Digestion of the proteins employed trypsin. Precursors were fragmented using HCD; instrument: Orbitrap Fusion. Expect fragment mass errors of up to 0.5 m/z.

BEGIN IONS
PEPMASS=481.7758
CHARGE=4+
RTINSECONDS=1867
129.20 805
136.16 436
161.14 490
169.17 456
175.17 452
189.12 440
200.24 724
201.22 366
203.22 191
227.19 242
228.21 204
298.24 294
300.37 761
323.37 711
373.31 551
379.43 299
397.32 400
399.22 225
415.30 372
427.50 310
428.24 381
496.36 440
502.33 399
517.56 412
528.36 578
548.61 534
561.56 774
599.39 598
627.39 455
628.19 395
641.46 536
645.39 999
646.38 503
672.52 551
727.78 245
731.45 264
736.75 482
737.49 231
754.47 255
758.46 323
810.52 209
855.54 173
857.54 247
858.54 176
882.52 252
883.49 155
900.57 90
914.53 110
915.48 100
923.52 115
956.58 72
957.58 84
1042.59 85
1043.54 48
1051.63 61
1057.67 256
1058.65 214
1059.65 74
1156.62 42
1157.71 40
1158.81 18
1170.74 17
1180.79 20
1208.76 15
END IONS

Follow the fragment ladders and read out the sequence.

The precursor's neutral mass is 1923.074 Da, given m/z 481.7758 and charge 4+.

The y series is read from the C-terminus and starts from water plus a proton (19.018):
y1 175.17: +156.15 = R
y3 373.31: +198.14 = a gap that could be P + T, or V + V
y4 502.33: +129.02 = E
y5 599.39: +97.06 = P
y? 914.53: +315.14 = a gap that could be E + W
y? 1042.59: +128.06 = K/Q
y? 1170.74: +128.15 = K/Q
Final y -> MH+: 753.34 = a gap (residues unknown)

b series, N-terminal end first, starting from the mass of a proton (1.007):
b? 415.30: +414.29 = a gap (residues unknown)
b? 528.36: +113.06 = L/I
b? 641.46: +113.10 = L/I
b? 754.47: +113.01 = L/I
b? 882.52: +128.05 = K/Q

Combined: {414.29}LLL(K/Q)(K/Q){315.14}PE{198.14}R. These steps give only the mass of each gap. Each L may be isoleucine.

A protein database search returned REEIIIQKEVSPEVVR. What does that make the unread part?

414.29: REE, 414.186 by calculation
315.14: EVS, 315.143 by calculation
198.14: VV, 198.137 by calculation
The whole peptide comes to 1923.079 Da, against 1923.074 measured.

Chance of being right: 99%
Peak assignments: 175.17 y1, 373.31 y3, 502.33 y4, 599.39 y5, 300.37 y5^2+, 914.53 y8, 1042.59 y9, 1170.74 y10, 415.30 b3, 528.36 b4, 641.46 b5, 754.47 b6, 882.52 b7, 737.49 b6-17, 561.56 b9-18^2+, 129.20 a1, 883.49 b7 iso1, 1043.54 y9 iso1